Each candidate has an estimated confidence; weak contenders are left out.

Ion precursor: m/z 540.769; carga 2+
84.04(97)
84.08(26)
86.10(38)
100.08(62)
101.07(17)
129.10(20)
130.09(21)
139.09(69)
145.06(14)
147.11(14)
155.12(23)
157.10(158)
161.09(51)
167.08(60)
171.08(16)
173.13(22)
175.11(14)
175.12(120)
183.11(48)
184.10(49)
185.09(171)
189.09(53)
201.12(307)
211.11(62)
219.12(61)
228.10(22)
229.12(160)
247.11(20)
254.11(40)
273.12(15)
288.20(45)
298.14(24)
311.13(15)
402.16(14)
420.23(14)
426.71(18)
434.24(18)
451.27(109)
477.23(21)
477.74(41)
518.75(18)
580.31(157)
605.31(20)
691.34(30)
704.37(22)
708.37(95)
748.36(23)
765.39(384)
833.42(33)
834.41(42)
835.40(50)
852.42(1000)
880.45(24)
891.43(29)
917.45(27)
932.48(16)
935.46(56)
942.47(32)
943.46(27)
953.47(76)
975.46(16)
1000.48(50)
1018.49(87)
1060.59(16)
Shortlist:
* [+26.0157]-TTSGQEYIR, fair
Measured neutral mass: 1079.523 Da
Explained peaks:
852.42: y7
765.39: y6
201.12: a2
229.12: b2
580.31: y4
175.12: y1
451.27: y3
84.04: E-H2O immonium
708.37: y5
953.47: y8
100.08: a1
211.11: b2-H2O
935.46: y8-H2O
189.09: int(TS)
161.09: int(TS-CO)
835.40: y7-NH3
288.20: y2
834.41: y7-H2O
86.10: L/I immonium
691.34: y5-NH3
298.14: b3-H2O
748.36: y6-NH3
477.23: y8²⁺
426.71: y7²⁺
434.24: y3-NH3
101.07: Q immonium
171.08: int(TS-H2O)
273.12: int(SGQ)
145.06: int(SG)
402.16: int(SGQE)

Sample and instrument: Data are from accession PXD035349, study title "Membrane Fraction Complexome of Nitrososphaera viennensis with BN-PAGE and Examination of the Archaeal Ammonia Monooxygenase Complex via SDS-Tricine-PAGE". The sample comes from Nitrososphaera viennensis EN76. Digestion of the proteins employed trypsin. Which instrument? Q Exactive HF. Fragment m/z values are singly charged equivalents where a charge could be assigned, and as recorded otherwise.